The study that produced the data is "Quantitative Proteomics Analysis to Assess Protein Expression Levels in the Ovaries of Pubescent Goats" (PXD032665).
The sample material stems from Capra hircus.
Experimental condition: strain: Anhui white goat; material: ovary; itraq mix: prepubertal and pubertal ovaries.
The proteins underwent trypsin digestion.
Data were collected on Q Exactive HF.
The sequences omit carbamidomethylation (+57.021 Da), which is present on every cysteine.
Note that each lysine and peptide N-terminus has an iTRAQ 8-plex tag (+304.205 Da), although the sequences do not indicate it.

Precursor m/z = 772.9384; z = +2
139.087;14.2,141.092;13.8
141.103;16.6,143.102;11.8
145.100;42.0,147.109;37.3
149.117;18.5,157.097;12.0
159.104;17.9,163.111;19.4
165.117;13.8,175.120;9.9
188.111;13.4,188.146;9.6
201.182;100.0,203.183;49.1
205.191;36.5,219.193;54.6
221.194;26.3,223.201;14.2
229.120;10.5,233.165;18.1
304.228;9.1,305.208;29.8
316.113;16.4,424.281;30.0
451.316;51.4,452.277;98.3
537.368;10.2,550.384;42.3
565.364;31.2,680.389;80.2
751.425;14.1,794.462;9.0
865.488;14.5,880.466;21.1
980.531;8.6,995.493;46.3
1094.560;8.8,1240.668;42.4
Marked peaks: 451.316 y1 +K; 550.384 y2 +V; 865.488 y5 +AED; 452.277 b1 +F; 565.364 b2 +L; 680.389 b3 +D; 751.425 b4 +A; 880.466 b5 +E; 995.493 b6 +D; 1094.560 b7 +V; 424.281 a1; 537.368 a2; 316.113 DAE internal
Candidate sequences:
  FLDAEDVK (99%)
Monoisotopic mass: 1543.8707 Da | Bonds covered: 7 of 7 | Order not fixed by the main ion series: none